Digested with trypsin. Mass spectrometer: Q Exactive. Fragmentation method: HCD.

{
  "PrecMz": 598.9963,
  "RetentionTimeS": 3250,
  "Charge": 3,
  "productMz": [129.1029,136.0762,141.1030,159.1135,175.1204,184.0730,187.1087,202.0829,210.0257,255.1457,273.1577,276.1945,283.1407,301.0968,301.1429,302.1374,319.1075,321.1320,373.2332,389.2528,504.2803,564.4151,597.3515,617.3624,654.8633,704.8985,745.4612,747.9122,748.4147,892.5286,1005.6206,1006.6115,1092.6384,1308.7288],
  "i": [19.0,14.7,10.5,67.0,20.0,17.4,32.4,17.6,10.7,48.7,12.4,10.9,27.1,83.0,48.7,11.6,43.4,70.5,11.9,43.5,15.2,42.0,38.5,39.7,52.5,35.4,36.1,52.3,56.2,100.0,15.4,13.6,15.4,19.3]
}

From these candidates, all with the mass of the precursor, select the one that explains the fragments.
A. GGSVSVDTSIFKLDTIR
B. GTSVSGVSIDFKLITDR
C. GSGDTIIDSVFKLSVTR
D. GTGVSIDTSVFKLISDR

Answer: A
For the b and y ions, the match counts are 14 for A, 6 for B, 2 for C and 1 for D.

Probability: 99%
Peaks accounted for: int. SV-CO (159.1135), y1 (175.1204), b3-H2O (184.0730), int. SV (187.1087), b3 (202.0829), b4-H2O (283.1407), int. SVD (302.1374), y6 2+ (373.2332), y3 (389.2528), y4 (504.2803), y10 2+ (597.3515), y5 (617.3624), y11 2+ (654.8633), y6 (745.4612), y13 2+ (747.9122), y13 2+ M+1 (748.4147), y7 (892.5286), y8 (1005.6206), y9 (1092.6384), y11 (1308.7288)